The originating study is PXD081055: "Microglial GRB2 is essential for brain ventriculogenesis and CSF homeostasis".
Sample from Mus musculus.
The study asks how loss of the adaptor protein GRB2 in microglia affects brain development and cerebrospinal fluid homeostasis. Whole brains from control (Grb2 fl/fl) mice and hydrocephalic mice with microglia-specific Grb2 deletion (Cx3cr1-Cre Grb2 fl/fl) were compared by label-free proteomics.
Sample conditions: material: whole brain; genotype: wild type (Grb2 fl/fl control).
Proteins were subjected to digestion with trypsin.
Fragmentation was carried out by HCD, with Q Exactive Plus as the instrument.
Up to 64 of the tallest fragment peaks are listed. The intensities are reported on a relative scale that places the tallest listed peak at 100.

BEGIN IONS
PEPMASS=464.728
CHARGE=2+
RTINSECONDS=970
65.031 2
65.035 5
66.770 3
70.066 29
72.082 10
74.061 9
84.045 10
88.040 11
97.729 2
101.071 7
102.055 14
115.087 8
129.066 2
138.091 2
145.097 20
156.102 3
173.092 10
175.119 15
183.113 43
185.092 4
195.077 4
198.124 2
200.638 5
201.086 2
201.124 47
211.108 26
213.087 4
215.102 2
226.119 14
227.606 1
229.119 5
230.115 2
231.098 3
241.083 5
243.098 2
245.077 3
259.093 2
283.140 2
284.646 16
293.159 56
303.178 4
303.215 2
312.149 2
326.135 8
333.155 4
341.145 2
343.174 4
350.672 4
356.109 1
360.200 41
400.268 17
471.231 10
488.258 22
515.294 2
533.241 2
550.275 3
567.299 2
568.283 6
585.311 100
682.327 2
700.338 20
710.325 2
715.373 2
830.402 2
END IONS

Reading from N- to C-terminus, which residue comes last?
The residue is arginine (R).

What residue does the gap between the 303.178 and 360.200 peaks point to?
Observed difference: 57.022. Matching residue: glycine (G). Residue mass: 57.021.

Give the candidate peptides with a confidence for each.
EVDPQGQR (high)

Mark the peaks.
175.12 = y1, 303.18 = y2, 360.20 = y3, 488.26 = y4, 585.31 = y5, 293.16 = y5^2+, 700.34 = y6, 350.67 = y6^2+, 229.12 = b2, 343.17 = y3-17, 471.23 = y4-17, 568.28 = y5-17, 284.65 = y5-17^2+, 682.33 = y6-18, 211.11 = b2-18, 326.14 = b3-18, 102.06 = a1, 201.12 = a2, 185.09 = int. DP-28, 198.12 = int. PQ-28, 213.09 = int. DP, 215.10 = int. VD, 226.12 = int. PQ, 283.14 = int. PQG, 341.15 = int. DPQ, 70.07 = immonium P, 72.08 = immonium V, 84.05 = immonium E-18, 88.04 = immonium D, 101.07 = immonium Q
Likely interfering peptide: TAEEEDEADPKR/3 at m/z 463.88, with 173.09 = b2, 303.22 = y2, 400.27 = y3, 515.29 = y4, 715.37 = y6, 830.40 = y7